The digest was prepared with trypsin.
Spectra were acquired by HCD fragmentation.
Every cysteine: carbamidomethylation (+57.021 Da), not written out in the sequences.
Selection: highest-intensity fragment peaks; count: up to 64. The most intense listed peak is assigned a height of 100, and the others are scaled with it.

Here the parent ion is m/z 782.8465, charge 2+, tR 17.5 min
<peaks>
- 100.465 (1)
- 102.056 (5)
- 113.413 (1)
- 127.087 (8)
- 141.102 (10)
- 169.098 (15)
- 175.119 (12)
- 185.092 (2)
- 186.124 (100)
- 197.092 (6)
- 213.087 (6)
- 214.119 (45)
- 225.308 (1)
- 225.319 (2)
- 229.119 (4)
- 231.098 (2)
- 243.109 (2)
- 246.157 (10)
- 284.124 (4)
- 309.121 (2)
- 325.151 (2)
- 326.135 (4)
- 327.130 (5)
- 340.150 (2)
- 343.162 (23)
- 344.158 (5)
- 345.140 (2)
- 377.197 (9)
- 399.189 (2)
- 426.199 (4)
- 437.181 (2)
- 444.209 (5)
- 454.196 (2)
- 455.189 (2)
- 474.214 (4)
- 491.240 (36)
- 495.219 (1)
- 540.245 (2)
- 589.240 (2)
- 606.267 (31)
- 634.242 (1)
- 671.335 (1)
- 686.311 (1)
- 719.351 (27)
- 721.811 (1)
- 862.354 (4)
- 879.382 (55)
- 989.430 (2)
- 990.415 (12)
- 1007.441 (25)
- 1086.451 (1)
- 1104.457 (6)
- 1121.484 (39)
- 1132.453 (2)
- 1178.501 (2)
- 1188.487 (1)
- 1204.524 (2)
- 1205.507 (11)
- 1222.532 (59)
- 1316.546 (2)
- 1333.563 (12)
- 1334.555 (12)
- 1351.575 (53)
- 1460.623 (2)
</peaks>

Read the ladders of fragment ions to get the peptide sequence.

Converting the precursor at m/z 782.8465 (2+) to neutral mass gives 1563.678 Da.

y-ion series, C-terminus onward, starting at 19.018 (water plus a proton):
y1 175.119: +156.101 = R
y2 246.157: +71.038 = A
y3 377.197: +131.040 = M
y4 491.240: +114.043 = N
y5 606.267: +115.027 = D
y6 719.351: +113.084 = L/I
y7 879.382: +160.031 = C(+57.02)
y8 1007.441: +128.059 = Q
y9 1121.484: +114.043 = N
y10 1222.532: +101.048 = T
y11 1351.575: +129.043 = E
Delta (MH+ - last y): 213.11 = a gap that may be G + R, or N + V (this step gives no order)

For the b series, read from the N-terminus and start from a proton (1.007):
b2 214.119: +213.112 = a gap that may be G + R, or N + V (this step gives no order)
b3 343.162: +129.043 = E
b4 444.209: +101.047 = T
b6 686.311: +242.102 = a gap that may be N + Q (this step gives no order)
b ion 1188.487: +502.176 = a gap, not read here
Whole peptide (MH+, less water) minus the last b ion: 358.19 = a gap, not read here

The steps fix [gap 213.112]ETNQCLDNMAR, where a mass stands for residues that they leave open. I and L are not distinguished.

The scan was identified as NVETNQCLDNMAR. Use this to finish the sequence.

Gap 213.112 -> NV (213.111)
Calculated mass 1563.677 Da; observed 1563.678 Da.

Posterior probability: 0.99
Fragment assignments: 102.056: imm. E; 175.119: y1+; 186.124: a2+; 197.092: b2-NH3+; 213.087: int. ET-H2O; 214.119: b2+; 229.119: int. VE; 231.098: int. ET; 243.109: int. NQ; 246.157: y2+; 325.151: b3-H2O+; 326.135: b3-NH3+; 327.130: int. ETN-H2O; 343.162: b3+; 344.158: int. TNQ; 345.140: int. ETN; 377.197: y3+; 426.199: b4-H2O+; 444.209: b4+; 474.214: y4-NH3+; 491.240: y4+; 495.219: y8-H2O++; 540.245: b5-H2O+; 589.240: y5-NH3+; 606.267: y5+; 686.311: b6+; 719.351: y6+; 862.354: y7-NH3+; 879.382: y7+; 989.430: y8-H2O+; 990.415: y8-NH3+; 1007.441: y8+; 1104.457: y9-NH3+; 1121.484: y9+; 1188.487: b10+; 1204.524: y10-H2O+; 1205.507: y10-NH3+; 1222.532: y10+; 1333.563: y11-H2O+; 1334.555: y11-NH3+; 1351.575: y11+